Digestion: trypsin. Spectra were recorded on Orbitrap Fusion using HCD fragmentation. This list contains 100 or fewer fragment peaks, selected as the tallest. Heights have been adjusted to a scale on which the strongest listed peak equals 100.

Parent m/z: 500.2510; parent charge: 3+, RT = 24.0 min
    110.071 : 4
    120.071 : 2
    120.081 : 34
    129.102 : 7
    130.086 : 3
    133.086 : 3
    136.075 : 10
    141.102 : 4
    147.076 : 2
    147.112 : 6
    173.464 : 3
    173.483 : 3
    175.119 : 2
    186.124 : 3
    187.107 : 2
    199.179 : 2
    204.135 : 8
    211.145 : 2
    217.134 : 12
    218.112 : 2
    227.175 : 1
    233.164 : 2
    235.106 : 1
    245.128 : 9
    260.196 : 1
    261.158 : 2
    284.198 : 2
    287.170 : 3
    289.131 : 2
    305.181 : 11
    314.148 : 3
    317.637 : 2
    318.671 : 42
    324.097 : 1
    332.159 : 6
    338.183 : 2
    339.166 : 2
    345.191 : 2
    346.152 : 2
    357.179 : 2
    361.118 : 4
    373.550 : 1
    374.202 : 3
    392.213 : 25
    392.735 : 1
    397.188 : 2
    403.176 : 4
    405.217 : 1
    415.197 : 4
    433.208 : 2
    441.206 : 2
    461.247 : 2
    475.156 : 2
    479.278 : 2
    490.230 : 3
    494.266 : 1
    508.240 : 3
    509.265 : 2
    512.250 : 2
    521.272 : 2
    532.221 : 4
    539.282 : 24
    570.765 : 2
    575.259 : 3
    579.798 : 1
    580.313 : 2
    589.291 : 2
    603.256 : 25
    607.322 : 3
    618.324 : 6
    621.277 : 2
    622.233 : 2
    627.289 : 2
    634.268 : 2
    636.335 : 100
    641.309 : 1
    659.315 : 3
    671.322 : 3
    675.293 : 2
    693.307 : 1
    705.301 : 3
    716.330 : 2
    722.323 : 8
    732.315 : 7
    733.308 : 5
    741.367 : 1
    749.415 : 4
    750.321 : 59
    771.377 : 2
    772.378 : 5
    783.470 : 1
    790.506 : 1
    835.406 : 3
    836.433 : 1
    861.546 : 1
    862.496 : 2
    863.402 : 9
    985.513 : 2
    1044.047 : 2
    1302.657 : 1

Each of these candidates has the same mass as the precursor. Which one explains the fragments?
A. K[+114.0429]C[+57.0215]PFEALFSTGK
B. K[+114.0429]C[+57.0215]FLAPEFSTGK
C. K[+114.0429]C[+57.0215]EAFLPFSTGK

Answer: C

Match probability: 0.99
Identified fragments:
- 120.081: imm. F
- 129.102: y1-H2O
- 130.086: y1-NH3
- 147.112: y1
- 186.124: y2-H2O
- 187.107: y2-NH3
- 204.135: y2
- 211.145: LP internal
- 217.134: PF-CO internal
- 233.164: FL-CO internal
- 235.106: FS internal
- 245.128: PF internal
- 261.158: FL internal
- 287.170: y3-H2O
- 305.181: y3
- 314.148: PFS-H2O internal
- 318.671: y6++
- 332.159: PFS internal
- 361.118: C[+57.0215]EA internal
- 374.202: y4-H2O
- 392.213: y4
- 403.176: b2
- 433.208: PFST internal
- 490.230: PFSTG internal
- 521.272: y5-H2O
- 532.221: b3
- 539.282: y5
- 575.259: a4
- 603.256: b4
- 618.324: y6-H2O
- 636.335: y6
- 722.323: a5
- 732.315: b5-H2O
- 733.308: b5-NH3
- 749.415: y7
- 750.321: b5
- 835.406: a6
- 863.402: b6